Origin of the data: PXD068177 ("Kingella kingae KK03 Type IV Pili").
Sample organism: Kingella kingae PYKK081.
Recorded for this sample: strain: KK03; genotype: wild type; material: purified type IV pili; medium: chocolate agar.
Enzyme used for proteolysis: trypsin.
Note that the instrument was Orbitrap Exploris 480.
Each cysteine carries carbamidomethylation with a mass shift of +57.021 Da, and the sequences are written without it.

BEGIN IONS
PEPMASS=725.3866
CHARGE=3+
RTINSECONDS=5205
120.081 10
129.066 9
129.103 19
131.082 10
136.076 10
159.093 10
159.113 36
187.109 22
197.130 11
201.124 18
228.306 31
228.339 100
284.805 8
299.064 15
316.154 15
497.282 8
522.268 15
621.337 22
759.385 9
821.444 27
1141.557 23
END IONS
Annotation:
m/z 131.082: y(2)++
m/z 522.268: y(4)
m/z 621.337: y(5)
m/z 821.444: y(7)
m/z 1141.557: b(12)
m/z 129.103: y(1)-H2O
m/z 120.081: imm. F
Top hit: GSSVHSLTVTDGVITVVFNNK [fairly high]
PTMs: none
Chemical formula: C95H156N26O32
Precursor error: +0.0 ppm
Intensity explained: 29%
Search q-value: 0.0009
Organism: Kingella kingae